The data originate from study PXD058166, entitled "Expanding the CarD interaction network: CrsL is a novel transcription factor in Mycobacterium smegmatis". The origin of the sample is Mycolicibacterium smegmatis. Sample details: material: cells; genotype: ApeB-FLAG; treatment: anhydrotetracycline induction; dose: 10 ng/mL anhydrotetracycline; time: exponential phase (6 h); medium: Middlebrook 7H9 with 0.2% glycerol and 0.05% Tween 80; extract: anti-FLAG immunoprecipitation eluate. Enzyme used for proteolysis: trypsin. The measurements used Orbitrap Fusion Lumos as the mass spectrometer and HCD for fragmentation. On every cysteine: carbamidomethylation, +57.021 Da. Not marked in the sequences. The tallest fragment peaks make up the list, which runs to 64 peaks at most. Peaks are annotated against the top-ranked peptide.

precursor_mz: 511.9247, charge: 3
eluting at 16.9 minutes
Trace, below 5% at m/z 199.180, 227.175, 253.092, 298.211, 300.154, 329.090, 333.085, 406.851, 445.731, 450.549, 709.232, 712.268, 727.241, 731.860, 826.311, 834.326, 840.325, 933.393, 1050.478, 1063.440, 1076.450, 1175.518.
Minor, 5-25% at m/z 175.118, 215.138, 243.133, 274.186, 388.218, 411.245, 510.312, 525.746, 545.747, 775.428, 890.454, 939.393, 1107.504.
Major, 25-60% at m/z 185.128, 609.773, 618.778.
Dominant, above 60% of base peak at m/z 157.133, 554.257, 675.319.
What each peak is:
a2	157.133
y1	175.118
b2	185.128
int IL-CO	199.180
int LE-CO	215.138
int IL	227.175
int LE	243.133
int DH	253.092
y2	274.186
b3	298.211
int LEG	300.154
int GCD	333.085
y6²⁺	388.218
y3	411.245
y7²⁺	445.731
y11³⁺	450.549
y4	510.312
y8²⁺	525.746
y9-NH3²⁺	545.747
y9²⁺	554.257
y10-H2O²⁺	609.773
y10²⁺	618.778
y11²⁺	675.319
y12²⁺	731.860
y6	775.428
y7	890.454
y8	1050.478
y9	1107.504
Rank 1: AILEGCDHQVHVR
Reliability: near certain, 99%
Modifications: only the fixed ones; Chemical formula: C64H104N22O20S; Precursor mass error: +0.3 ppm; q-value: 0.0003; Protein's organism: Mycolicibacterium smegmatis; Precursor neutral mass: 1532.752 Da